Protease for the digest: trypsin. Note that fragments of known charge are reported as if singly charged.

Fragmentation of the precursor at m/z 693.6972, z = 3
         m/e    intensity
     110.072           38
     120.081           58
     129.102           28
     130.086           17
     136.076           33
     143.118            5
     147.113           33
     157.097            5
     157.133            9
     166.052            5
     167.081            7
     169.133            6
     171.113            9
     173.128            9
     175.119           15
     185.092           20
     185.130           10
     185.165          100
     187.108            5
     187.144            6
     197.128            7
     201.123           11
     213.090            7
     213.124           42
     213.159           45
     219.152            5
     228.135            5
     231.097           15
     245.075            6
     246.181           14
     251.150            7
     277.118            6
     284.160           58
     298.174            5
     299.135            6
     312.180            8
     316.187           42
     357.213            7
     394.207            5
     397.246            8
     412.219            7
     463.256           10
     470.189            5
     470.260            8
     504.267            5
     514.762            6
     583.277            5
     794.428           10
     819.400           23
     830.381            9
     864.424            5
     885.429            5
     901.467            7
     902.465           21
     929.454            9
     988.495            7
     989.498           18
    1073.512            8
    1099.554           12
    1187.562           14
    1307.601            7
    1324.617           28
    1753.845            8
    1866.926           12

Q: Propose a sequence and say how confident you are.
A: IVLGGTTIHNSTSFFEEVK (confident, 99%)

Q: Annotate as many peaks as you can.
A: 147.113 y1, 246.181 y2, 504.267 y4, 885.429 y7, 1073.512 y9, 1187.562 y10, 1324.617 y11, 1753.845 y16, 1866.926 y17, 213.159 b2, 129.102 y1-H2O, 130.086 y1-NH3, 357.213 y3-H2O, 1307.601 y11-NH3, 185.165 a2, 143.118 int. LG-CO, 171.113 int. LG, 228.135 int. LGG, 251.150 int. IH, 277.118 int. FE, 298.174 int. TTI-H2O, 316.187 int. TTI, 110.072 imm. H, 120.081 imm. F